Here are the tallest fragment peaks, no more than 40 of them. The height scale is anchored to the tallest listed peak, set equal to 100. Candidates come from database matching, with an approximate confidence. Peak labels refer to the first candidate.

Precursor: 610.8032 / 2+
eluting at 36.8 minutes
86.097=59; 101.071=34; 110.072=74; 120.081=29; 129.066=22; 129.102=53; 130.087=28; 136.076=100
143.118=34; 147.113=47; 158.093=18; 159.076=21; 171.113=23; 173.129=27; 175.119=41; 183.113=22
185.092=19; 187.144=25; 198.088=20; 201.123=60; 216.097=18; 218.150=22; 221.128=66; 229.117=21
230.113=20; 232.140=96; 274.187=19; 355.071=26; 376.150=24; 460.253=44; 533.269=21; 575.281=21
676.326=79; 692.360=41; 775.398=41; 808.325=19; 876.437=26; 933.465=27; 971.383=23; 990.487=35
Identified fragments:
| m/z | ion |
|---|---|
| 136.076 | Y immonium |
| 110.072 | H immonium |
| 201.123 | a2 |
| 129.102 | y1-H2O |
| 147.113 | y1 |
| 692.360 | y6 |
| 130.087 | y1-NH3 |
| 376.150 | int(PN[Deamidated]Y) |
| 218.150 | y2 |
| 229.117 | b2 |
Putative peptide: EVYHPN[Deamidated]YVAK 50%

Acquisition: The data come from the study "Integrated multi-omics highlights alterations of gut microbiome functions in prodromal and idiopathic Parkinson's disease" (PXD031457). Recorded for this sample: organism: human gut metagenome; material: feces. Protein cleavage by trypsin. The instrument was Q Exactive HF.